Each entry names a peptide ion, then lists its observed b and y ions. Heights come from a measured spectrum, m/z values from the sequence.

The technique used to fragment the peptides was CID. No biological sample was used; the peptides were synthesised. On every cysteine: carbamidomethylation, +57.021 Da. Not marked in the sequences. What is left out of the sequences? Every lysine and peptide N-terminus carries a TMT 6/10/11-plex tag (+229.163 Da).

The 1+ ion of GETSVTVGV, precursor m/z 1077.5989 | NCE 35
416.234:70 [b2]
517.282:80 [b3]
604.314:270 [b4]
703.382:519 [b5]
804.430:649 [b6]
903.498:999 [b7]
960.520:390 [b8]

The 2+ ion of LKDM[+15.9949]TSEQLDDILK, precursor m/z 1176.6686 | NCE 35
376.276:646 [y1]
489.360:176 [y2]
602.444:529 [y3]
700.512:235 [b2]
704.381:118 [b8^2]
717.471:705 [y4]
760.923:59 [b9^2]
815.539:764 [b3]
818.437:764 [b10^2]
826.916:118 [y12^2]
832.498:176 [y5]
875.950:118 [b11^2]
932.492:176 [b12^2]
945.582:118 [y6]
962.575:59 [b4]
989.034:999 [b13^2]
1005.545:235 [y13^2]
1063.622:294 [b5]
1073.640:529 [y7]
1150.654:294 [b6]
1289.715:118 [y9]
1390.763:118 [y10]
1537.798:294 [y11]
1635.866:176 [b10]
1750.893:235 [b11]
1977.062:59 [b13]

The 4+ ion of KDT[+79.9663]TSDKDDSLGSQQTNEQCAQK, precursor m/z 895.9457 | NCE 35
288.189:20 [y3^2]
351.731:100 [b2^2]
368.205:10 [y4^2]
376.276:200 [y1]
432.234:20 [y5^2]
442.238:30 [b3^2]
504.334:250 [y2]
515.283:20 [b7^3]
536.278:20 [b5^2]
553.777:160 [y7^2]
575.371:340 [y3]
587.428:10 [b1]
591.967:240 [b9^3]
593.792:110 [b6^2]
604.301:40 [y8^2]
620.978:10 [b10^3]
658.673:20 [b11^3]
668.330:70 [y9^2]
677.680:20 [b12^3]
702.455:60 [b2]
706.691:20 [b13^3]
732.359:10 [y10^2]
735.402:470 [y4]
749.377:70 [b14^3]
772.420:50 [b7^2]
775.875:30 [y11^2]
792.063:210 [b15^3]
799.069:30 [y17^3]
804.386:40 [y12^2]
825.745:120 [b16^3]
829.934:120 [b8^2]
837.411:50 [y18^3]
860.928:50 [y13^2]
863.461:999 [y5]
866.422:10 [y19^3]
883.469:60 [b3]
887.447:10 [b9^2]
900.105:20 [y20^3]
904.444:40 [y14^2]
906.774:240 [b18^3]
930.963:30 [b10^2]
949.460:679 [b19^3]
960.443:40 [y21^3]
961.957:30 [y15^2]
984.517:30 [b4]
987.505:130 [b11^2]
992.503:110 [y6]
1002.804:310 [b20^3]
1016.016:50 [b12^2]
1019.471:20 [y16^2]
1026.483:310 [b21^3]
1059.532:40 [b13^2]
1069.169:90 [b22^3]
1071.549:20 [b5]
1106.546:130 [y7]
1123.562:80 [b14^2]
1186.576:30 [b6]
1187.591:110 [b15^2]
1198.100:80 [y17^2]
1207.594:80 [y8]
1238.115:30 [b16^2]
1255.613:20 [y18^2]
1295.136:30 [b17^2]
1299.129:10 [y19^2]
1335.652:30 [y9]
1349.653:60 [y20^2]
1359.657:80 [b18^2]
1423.687:50 [b19^2]
1440.160:20 [y21^2]
1503.702:30 [b20^2]

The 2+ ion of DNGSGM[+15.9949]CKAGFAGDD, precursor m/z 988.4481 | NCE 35
345.197:134 [b1]
459.240:45 [b2]
516.262:45 [b3]
581.220:15 [y6]
585.277:30 [y9^2]
603.294:30 [b4]
652.257:60 [y7]
660.315:60 [b5]
662.823:60 [b8^2]
687.305:75 [y11^2]
698.342:164 [b9^2]
726.852:104 [b10^2]
759.332:60 [y13^2]
800.387:209 [b11^2]
807.350:75 [b6]
816.353:30 [y14^2]
835.905:283 [b12^2]
864.416:179 [b13^2]
921.929:999 [b14^2]
967.381:60 [b7]
1009.515:45 [y8]
1169.546:45 [y9]
1324.639:30 [b8]
1373.603:30 [y11]
1631.699:75 [y14]

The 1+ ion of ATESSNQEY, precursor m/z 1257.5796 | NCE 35
402.255:30 [b2]
531.298:200 [b3]
618.330:130 [b4]
705.362:110 [b5]
819.405:230 [b6]
947.463:509 [b7]
957.380:20 [y8]
1076.506:999 [b8]

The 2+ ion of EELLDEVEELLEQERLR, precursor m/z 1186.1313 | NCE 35
359.213:20 [b1]
444.304:50 [y3]
488.255:130 [b2]
528.812:10 [y8^2]
573.347:30 [y4]
593.333:10 [y9^2]
601.339:140 [b3]
701.405:120 [y5]
707.388:20 [y11^2]
714.424:110 [b4]
771.910:70 [y12^2]
829.450:999 [b5]
830.448:190 [y6]
885.965:20 [y14^2]
942.507:200 [y15^2]
943.532:60 [y7]
958.493:200 [b6]
1007.029:290 [y16^2]
1042.533:50 [b15^2]
1056.616:140 [y8]
1057.562:180 [b7]
1099.076:130 [b16^2]
1186.604:40 [b8]
1314.701:40 [y10]
1315.647:180 [b9]
1413.770:120 [y11]
1428.731:120 [b10]
1541.815:80 [b11]
1542.812:769 [y12]
1657.839:50 [y13]
1670.857:150 [b12]
1770.923:20 [y14]
1798.916:20 [b13]
1884.007:30 [y15]
1927.958:70 [b14]